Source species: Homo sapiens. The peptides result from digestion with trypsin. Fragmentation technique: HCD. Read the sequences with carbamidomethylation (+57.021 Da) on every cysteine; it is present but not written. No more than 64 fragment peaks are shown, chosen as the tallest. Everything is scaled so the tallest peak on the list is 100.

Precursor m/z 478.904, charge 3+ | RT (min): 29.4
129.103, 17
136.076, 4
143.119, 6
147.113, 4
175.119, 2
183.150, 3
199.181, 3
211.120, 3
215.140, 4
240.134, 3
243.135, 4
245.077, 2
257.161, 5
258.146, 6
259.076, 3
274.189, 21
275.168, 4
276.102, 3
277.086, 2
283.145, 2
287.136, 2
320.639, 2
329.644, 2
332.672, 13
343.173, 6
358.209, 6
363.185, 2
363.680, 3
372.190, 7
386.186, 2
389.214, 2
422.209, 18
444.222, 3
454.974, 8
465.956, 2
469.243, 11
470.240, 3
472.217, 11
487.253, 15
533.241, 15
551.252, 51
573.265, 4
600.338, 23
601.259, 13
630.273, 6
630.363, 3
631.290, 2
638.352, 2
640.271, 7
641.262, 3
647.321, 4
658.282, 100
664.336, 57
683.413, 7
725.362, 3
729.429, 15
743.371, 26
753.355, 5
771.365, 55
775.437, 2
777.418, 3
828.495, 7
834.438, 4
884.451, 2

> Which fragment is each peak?
147.113 y1 +K | 422.209 y3 +M(ox)Q | 551.252 y4 +E | 664.336 y5 +L | 332.672 y5++ | 777.418 y6 +L | 389.214 y6++ | 834.438 y7 +G | 343.173 b3 +ARD | 472.217 b4 +E | 601.259 b5 +E | 658.282 b6 +G | 329.644 b6++ | 771.365 b7 +L | 386.186 b7++ | 884.451 b8 +L | 129.103 y1-H2O | 257.161 y2-H2O | 258.146 y2-NH3 | 358.209 y3-CH4SO | 487.253 y4-CH4SO | 533.241 y4-H2O | 600.338 y5-CH4SO | 211.120 b2-NH3 | 640.271 b6-H2O | 320.639 b6-H2O++ | 753.355 b7-H2O | 444.222 a4 | 573.265 a5 | 743.371 a7 | 215.140 int LE-CO | 243.135 int LE | 245.077 int DE | 259.076 int EM(ox)-H2O | 276.102 int M(ox)Q | 277.086 int EM(ox)

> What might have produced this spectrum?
{"ARDEEGLLEM(ox)QK": "almost certain, 99%"}

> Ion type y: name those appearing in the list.
y1, y3, y4, y5, y6 and y7.

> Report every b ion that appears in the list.
b3, b4, b5, b6, b7 and b8.